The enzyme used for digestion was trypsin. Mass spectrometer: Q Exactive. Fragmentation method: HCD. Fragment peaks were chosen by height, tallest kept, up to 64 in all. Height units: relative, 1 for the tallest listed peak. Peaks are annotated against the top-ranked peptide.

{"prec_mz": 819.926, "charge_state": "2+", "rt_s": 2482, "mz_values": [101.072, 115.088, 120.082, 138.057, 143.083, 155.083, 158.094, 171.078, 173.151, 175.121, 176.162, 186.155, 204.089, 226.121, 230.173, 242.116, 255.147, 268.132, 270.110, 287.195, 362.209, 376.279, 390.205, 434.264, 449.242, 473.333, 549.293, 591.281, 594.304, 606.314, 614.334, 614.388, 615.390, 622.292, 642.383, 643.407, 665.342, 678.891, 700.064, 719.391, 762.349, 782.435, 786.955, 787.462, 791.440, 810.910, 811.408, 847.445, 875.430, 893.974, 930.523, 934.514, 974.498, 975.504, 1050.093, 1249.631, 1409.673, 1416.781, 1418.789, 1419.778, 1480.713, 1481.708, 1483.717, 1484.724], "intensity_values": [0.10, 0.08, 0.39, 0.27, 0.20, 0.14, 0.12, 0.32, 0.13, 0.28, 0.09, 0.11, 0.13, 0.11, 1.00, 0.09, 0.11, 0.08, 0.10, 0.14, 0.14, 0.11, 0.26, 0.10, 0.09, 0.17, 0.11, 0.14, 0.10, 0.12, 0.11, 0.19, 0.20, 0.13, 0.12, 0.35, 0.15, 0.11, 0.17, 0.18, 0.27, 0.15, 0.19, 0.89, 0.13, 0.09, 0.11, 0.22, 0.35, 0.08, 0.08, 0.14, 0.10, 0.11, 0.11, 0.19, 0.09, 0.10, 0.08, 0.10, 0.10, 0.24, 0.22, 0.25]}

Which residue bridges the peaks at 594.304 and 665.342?
Spacing 71.038 -> alanine (A), residue mass 71.037.

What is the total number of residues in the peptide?
13 residues long.

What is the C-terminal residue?
R, that is, arginine.

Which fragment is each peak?
immonium Q	101.072
immonium F	120.082
y1-17	158.094
y1	175.121
cleaved tag	230.173
a1	362.209
b1	390.205
a2	449.242
b3	591.281
y5	594.304
y6	665.342
b5	762.349
prec-18^2	810.910
prec-17^2	811.408
b6	875.430
y9	934.514
b7	974.498
b7 13C	975.504
b10	1249.631

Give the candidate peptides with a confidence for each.
- [+229.1629]-C[+57.0215]SNNGLVAGFQSR, firm

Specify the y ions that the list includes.
y1, y5, y6 and y9.

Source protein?
Dermatopontin (Dpt, Q9QZZ6, Mus musculus), residues 106 to 118.